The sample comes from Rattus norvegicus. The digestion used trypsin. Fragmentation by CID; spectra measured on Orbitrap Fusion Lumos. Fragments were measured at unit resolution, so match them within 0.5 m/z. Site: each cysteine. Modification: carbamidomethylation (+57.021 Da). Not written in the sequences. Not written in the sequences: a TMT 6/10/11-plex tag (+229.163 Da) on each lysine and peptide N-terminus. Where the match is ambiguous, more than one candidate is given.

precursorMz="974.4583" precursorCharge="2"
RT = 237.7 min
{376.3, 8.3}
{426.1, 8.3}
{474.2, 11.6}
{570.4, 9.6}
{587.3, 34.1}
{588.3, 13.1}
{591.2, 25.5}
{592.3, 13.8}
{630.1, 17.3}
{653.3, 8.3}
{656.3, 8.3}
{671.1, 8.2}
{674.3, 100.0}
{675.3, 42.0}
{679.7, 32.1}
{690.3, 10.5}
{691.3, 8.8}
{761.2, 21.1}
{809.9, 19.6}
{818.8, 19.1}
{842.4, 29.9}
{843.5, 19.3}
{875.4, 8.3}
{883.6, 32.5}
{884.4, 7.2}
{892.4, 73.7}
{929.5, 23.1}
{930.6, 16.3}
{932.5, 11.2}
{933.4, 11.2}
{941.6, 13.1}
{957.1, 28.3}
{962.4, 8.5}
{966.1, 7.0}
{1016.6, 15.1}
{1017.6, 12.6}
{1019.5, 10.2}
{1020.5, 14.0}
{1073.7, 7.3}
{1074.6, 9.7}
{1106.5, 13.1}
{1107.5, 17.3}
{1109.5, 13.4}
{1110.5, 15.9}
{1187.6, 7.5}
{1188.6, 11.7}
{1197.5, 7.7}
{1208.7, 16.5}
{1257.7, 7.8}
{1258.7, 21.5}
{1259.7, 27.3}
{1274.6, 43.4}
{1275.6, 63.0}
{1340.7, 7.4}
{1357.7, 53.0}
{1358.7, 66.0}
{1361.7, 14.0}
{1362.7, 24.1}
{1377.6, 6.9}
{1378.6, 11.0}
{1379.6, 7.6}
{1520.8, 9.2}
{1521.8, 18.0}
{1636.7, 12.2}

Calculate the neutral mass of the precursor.
It is 1946.902 Da, since (m/z − 1.00728) × 2 gives that value.

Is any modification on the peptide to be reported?
No, none to report.

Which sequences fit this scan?
DELSPASSGNAVYDFF 99%

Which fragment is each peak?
{"674.3": "b4", "1357.7": "b12", "1274.6": "y12", "675.3": "b4 M+1", "587.3": "b3", "842.4": "b6", "591.2": "y4", "929.5": "b7", "1258.7": "b11", "761.2": "y6", "843.5": "b6 M+1", "930.6": "b7 M+1", "1016.6": "b8", "1361.7": "y13", "588.3": "b3 M+1", "1106.5": "y10", "474.2": "b2", "932.5": "y8", "690.3": "y5", "1019.5": "y9", "1520.8": "b13", "656.3": "b4-H2O", "875.4": "y7", "1257.7": "y12-NH3", "1187.6": "b10", "1340.7": "b12-NH3", "1073.7": "b9"}

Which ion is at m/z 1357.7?
m/z 1357.7 is labelled b12, which refers to the first 12 residues (DELSPASSGNAV), charge 1+.

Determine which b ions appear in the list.
b2, b3, b4, b6, b7, b8, b9, b10, b11, b12 and b13.

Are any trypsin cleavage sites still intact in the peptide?
No missed cleavages.

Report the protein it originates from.
Delta(14)-sterol reductase LBR (Lbr, O08984), residues 359 to 374 (not unique: other genes encoding it, 1).